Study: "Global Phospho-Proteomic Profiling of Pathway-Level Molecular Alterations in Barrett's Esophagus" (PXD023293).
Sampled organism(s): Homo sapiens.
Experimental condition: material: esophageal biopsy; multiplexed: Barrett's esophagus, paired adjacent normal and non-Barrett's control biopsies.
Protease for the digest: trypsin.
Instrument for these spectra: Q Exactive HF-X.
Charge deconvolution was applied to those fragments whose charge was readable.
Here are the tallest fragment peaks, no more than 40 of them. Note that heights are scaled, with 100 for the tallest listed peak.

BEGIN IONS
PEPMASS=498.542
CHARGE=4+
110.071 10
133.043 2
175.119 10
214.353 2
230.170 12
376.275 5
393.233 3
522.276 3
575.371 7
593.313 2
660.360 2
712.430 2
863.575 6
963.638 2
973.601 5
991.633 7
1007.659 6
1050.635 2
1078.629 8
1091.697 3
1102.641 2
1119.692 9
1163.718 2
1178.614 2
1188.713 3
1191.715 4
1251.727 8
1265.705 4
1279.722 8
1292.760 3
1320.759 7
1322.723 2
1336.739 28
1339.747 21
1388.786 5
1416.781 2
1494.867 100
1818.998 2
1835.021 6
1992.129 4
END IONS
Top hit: (tmt)-YLK(tmt)QQC(cam)HAQK(tmt)
Match probability: 0.99
Lower-ranked matches: none found
Mods: a TMT 6/10/11-plex tag on the N-terminus, a TMT 6/10/11-plex tag on K3, carbamidomethylation on C6 and a TMT 6/10/11-plex tag on K10
Formula: C80[13C]12H150N21[15N]3O22S
Bonds covered: 7 of 9
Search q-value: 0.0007
Protein's organism: Homo sapiens
Order not shown by the fragments: L2-K3, A8-Q9
Annotated peaks:
- 230.170: intact tag
- 110.071: immonium H
- 1119.692: b5
- 1279.722: b6
- 1251.727: a6
- 991.633: b4
- 575.371: y3
- 863.575: b3
- 1388.786: a7
- 376.275: y1
- 393.233: b1
- 1091.697: a5
- 712.430: y4
- 963.638: a4
- 133.043: immonium C(cam)
- 1416.781: b7